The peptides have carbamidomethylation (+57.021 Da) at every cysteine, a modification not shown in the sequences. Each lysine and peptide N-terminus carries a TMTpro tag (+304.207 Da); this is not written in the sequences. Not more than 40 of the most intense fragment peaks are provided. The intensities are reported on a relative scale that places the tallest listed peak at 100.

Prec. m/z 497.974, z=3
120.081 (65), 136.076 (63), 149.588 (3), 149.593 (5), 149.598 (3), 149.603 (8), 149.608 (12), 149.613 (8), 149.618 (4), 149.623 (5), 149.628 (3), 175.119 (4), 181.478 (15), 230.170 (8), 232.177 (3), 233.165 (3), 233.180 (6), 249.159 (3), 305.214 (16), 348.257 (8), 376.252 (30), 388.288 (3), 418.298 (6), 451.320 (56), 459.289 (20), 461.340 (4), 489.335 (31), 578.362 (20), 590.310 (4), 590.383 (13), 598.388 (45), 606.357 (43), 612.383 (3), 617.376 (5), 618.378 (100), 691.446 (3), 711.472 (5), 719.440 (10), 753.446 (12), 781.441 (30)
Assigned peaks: 451.320 = y1 +K; 598.388 = y2 +F; 711.472 = y3 +I; 376.252 = b1 +A; 489.335 = b2 +L; 618.378 = b3 +E; 781.441 = b4 +Y; 348.257 = a1; 461.340 = a2; 590.383 = a3; 753.446 = a4; 120.081 = imm(F); 136.076 = imm(Y); 305.214 = intact tag
Rank 1: ALEYIFK, uncertain, 60%; ALEYLFK, uncertain, 40%
Neutral mass: 1490.900 Da

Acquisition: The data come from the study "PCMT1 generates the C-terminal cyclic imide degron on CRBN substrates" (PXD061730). The study's record names Homo sapiens and Mus musculus. Sample conditions: run type: fraction series; material: hippocampus; tmt channels: wild type and Crbn knockout mice (4 each); fraction: 7. Peptides were produced with trypsin as the protease. Instrument and fragmentation method: Orbitrap Eclipse, HCD.